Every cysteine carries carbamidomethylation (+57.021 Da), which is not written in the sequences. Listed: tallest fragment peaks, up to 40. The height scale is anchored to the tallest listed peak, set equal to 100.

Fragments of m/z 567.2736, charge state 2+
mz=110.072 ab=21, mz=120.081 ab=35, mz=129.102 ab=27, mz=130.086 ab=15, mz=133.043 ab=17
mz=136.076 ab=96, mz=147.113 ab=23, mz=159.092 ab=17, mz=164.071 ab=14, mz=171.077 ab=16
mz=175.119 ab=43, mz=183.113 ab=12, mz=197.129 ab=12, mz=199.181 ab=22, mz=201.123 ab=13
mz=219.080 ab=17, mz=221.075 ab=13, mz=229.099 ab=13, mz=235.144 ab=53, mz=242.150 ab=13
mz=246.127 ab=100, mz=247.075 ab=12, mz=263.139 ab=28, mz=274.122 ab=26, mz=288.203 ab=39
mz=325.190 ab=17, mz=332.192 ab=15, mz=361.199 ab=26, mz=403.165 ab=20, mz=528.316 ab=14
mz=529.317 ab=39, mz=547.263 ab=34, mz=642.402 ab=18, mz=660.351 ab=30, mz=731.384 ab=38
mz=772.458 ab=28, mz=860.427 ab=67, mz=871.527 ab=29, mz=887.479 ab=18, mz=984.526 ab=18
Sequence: CLEALGEWR
Match probability: 99%
Calculated monoisotopic mass: 1132.5335 Da; Precursor error: -0.8 ppm; Explained intensity: 39%; Neutral mass: 1132.533 Da
Marked peaks:
mz,ion
133.043,a1
159.092,immonium W
175.119,y1
242.150,int ALG
246.127,a2
274.122,b2
361.199,y2
403.165,b3
547.263,y4
660.351,y5
731.384,y6
860.427,y7

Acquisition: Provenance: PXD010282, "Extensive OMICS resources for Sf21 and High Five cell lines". The study's record names Spodoptera frugiperda and Trichoplusia ni. Sample conditions: strain: Sf21; material: cells; extract: tryptic peptides, high pH reversed-phase prefractionated; method: MaxQuant Andromeda peak list, HCD FTMS. The proteins were cleaved with trypsin. Fragments with a clear isotope pattern were recalculated as singly charged ions.